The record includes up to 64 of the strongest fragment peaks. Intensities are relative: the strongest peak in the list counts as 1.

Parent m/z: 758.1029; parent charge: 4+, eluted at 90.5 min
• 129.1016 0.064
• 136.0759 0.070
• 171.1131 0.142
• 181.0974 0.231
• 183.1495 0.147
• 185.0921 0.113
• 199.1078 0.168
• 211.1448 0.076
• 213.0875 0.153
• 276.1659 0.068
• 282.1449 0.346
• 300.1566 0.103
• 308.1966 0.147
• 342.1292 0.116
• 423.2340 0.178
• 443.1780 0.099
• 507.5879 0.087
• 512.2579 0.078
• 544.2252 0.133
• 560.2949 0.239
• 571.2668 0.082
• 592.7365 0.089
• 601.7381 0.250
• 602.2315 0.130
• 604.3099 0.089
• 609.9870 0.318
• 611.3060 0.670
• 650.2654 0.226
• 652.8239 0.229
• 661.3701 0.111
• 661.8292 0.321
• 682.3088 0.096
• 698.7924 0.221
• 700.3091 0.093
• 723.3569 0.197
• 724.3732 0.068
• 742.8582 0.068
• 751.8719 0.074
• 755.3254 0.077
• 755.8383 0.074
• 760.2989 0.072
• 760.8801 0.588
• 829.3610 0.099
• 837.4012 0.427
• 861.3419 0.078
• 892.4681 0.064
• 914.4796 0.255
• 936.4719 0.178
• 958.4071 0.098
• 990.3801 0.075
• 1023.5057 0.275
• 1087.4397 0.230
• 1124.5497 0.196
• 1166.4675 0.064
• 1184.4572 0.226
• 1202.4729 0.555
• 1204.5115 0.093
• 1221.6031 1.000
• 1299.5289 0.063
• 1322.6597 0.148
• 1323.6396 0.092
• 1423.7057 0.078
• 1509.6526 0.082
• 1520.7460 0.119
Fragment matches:
mz,ion
276.1659,y2
423.2340,y3
560.2949,y4
723.3569,y5
837.4012,y6
936.4719,y7
1023.5057,y8
512.2579,y8++
1124.5497,y9
1221.6031,y10
611.3060,y10++
1322.6597,y11
661.8292,y11++
1423.7057,y12
1520.7460,y13
760.8801,y13++
507.5879,y13+++
914.4796,y16++
609.9870,y16+++
213.0875,b2
342.1292,b3
443.1780,b4
571.2668,b5
700.3091,b6
829.3610,b7
958.4071,b8
1087.4397,b9
544.2252,b9++
1202.4729,b10
601.7381,b10++
1299.5289,b11
650.2654,b11++
698.7924,b12++
1509.6526,b13
755.3254,b13++
652.8239,y11-H2O++
751.8719,y13-H2O++
682.3088,b6-H2O
1184.4572,b10-H2O
592.7365,b10-H2O++
185.0921,a2
171.1131,int(PT-CO)
181.0974,int(PT-H2O)
183.1495,int(PL-CO)
199.1078,int(PT)
211.1448,int(PL)
282.1449,int(PTT-H2O)
300.1566,int(PTT)
308.1966,int(PPL)
136.0759,immonium Y
Interpretation: PDETKEEEEDPPLPTTPTSVNYHFTR, 0.99
PTMs: none; Chemical formula: C132H197N33O49; Mass error: -3.7 ppm; Cleavages seen: 23 of 25; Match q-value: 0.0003; Source protein: S-adenosylmethionine-dependent nucleotide dehydratase RSAD2 (RSAD2, Q8WXG1); Location: 56-81; Neutral mass: 3028.382 Da; Termini: one end was not made by the enzyme

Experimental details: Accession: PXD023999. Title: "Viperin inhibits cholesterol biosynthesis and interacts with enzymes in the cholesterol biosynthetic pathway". The analysed material came from Homo sapiens. Sample details: strain: HEK293T; material: cells; genotype: 3x-FLAG-viperin overexpression; treatment: anti-FLAG pull-down; extract: anti-FLAG immunoprecipitation. Protein digestion was performed with trypsin. Instrument: Orbitrap Fusion; fragmentation: HCD.